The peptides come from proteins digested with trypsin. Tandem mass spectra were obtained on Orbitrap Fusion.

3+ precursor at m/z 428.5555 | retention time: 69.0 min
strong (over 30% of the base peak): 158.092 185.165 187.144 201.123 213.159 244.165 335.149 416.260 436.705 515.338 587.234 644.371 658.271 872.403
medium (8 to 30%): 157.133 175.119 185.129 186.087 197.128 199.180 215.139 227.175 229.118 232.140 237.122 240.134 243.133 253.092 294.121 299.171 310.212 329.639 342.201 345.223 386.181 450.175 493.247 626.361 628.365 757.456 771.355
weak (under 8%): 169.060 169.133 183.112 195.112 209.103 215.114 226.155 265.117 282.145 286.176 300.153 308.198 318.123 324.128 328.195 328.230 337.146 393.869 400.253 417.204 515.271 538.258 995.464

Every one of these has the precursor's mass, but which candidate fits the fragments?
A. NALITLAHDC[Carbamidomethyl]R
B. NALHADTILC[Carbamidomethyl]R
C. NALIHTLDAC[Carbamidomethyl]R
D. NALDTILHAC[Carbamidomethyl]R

Answer: A
A count of matched b and y ions gives 14 for A, 5 for B, 7 for C and 5 for D.

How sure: firm
Fragment ions:
a2	158.092
b2-NH3	169.060
y1	175.119
b2	186.087
b3-NH3	282.145
internal TLA	286.176
y4^2	294.121
b3	299.171
y2-NH3	318.123
internal AHD	324.128
y5^2	329.639
y2	335.149
y6^2	386.181
y7^2	436.705
y3	450.175
y8^2	493.247
y4	587.234
y5	658.271
y6	771.355
y7	872.403
Apparently also in the isolation window: VLEVAIGR (2+), giving b2 213.159, y2 232.140, b3 342.201, y3 345.223, y4 416.260, y6 644.371, y7 757.456